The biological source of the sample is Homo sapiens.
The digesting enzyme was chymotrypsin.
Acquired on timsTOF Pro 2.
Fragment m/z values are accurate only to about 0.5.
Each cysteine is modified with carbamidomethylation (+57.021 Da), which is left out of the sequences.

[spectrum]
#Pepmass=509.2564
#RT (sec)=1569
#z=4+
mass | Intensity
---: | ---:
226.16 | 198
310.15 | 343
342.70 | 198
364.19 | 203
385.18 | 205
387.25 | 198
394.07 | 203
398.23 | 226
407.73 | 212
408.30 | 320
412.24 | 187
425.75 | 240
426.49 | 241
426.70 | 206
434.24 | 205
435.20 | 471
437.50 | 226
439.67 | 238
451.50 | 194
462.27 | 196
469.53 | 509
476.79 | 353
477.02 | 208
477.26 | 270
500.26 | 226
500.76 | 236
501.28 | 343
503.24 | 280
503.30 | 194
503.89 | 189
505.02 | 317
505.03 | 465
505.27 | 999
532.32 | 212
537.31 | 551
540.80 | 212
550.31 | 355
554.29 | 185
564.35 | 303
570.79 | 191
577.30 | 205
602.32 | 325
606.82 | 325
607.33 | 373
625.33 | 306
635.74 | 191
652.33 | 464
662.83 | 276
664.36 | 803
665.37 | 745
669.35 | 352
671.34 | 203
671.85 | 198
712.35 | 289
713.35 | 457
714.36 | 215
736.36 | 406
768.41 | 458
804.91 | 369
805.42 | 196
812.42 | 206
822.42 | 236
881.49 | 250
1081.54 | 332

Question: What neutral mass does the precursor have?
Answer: Mass (neutral) 2032.996 Da, computed as (m/z − 1.00728) × 4.

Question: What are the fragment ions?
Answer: {"669.35": "y6", "768.41": "y7 +V", "881.49": "y8 +L", "476.79": "y9++ +A", "1081.54": "y10 +E", "606.82": "y11++ +M", "671.34": "y12++ +E", "564.35": "b5", "822.42": "b7 +EE", "577.30": "b10++ +MEA", "804.91": "b14++", "537.31": "b14+++", "408.30": "y4-H2O or a4", "505.03": "parent-H2O++++"}

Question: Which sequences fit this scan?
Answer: HKGIQEEMEALVKDHGVN (high)

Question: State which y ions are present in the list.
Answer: y6, y7, y8, y9, y10, y11 and y12.